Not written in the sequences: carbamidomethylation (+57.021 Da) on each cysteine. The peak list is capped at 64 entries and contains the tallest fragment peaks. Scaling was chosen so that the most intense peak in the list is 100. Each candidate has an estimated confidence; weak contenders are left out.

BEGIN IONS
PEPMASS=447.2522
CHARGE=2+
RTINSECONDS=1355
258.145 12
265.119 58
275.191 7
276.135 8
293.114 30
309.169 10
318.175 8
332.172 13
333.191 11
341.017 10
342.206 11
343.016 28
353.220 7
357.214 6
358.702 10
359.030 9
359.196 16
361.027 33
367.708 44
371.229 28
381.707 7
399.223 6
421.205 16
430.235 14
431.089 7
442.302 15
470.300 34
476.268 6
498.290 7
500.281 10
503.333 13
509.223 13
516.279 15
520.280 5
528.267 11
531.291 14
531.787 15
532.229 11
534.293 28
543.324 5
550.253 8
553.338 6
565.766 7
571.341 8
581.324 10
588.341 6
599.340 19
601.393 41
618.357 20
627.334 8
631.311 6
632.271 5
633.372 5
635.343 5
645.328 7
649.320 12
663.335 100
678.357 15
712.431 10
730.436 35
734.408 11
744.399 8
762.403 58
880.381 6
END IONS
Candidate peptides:
  YEKIEVL | almost certain, 99%
Mods: none; Elemental formula: C42H68N8O13; Calculated mass: 892.4906 Da; Precursor error: -0.8 ppm; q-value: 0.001; Protein: Large ribosomal subunit protein bL19 (rplS, Q1D6I1); Neutral mass: 892.490 Da; Peptide ends: one end was not made by the enzyme; Order taken from the database: none
Peak labels: b(5) at 663.335 | a(2) at 265.119 | b(6) at 762.403 | y(5) at 601.393 | y(6) at 730.436 | int(KIEV) at 470.300 | b(2) at 293.114 | int(EKI) at 371.229 | b(4) at 534.293 | b(3) at 421.205 | b(4)-18 at 516.279 | b(5)^2+ at 332.172 | int(EK) at 258.145 | y(3)-18 at 342.206 | a(6) at 734.408 | y(6)-18 at 712.431 | b(6)-18 at 744.399 | b(6)^2+ at 381.707 | b(5)-18 at 645.328 | int(EKI-18) at 353.220 | a(5) at 635.343

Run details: Organism of origin: Myxococcus xanthus DK 1622. Conditions of this sample: strain: DK1622 background; material: cells. Proteins were digested with trypsin. Instrument: Orbitrap Exploris 480 (fragmentation by HCD).